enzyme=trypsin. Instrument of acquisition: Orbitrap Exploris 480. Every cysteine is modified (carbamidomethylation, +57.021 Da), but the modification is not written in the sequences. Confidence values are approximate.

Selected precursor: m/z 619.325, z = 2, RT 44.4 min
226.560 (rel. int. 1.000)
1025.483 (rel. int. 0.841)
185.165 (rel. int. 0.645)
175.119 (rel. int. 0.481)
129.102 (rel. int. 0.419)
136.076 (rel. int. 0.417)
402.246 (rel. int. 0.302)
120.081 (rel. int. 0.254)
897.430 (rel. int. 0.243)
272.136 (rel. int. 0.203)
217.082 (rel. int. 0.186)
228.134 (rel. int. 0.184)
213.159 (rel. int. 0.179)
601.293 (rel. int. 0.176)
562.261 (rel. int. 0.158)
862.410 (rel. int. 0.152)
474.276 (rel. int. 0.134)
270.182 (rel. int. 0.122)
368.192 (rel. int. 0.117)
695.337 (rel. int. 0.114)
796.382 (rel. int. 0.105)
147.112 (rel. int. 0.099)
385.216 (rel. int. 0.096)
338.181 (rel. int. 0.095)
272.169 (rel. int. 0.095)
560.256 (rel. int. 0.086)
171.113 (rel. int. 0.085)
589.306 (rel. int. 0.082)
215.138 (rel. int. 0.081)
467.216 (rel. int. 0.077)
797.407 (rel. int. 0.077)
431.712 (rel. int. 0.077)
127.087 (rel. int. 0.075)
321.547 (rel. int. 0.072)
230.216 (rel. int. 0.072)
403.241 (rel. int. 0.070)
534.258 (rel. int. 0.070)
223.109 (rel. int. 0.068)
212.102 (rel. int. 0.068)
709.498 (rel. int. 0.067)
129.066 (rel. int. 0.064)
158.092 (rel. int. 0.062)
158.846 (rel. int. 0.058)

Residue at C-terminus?
R (arginine).

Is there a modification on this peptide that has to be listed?
No modifications to list.

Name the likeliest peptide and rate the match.
VIGATTVEEYR
Probability correct: 0.99

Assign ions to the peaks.
129.066 int GA
136.076 Imm-Y
158.092 y1-NH3
171.113 int IG
175.119 y1
185.165 a2
213.159 b2
270.182 b3
338.181 y2
695.337 y5
796.382 y6
897.430 y7
1025.483 y9

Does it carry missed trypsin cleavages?
Zero.

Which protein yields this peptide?
ATPase with chaperone activity, ATP-binding subunit (Ferpe_0227, H9UA35), residues 312 to 322.

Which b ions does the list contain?
b2 and b3.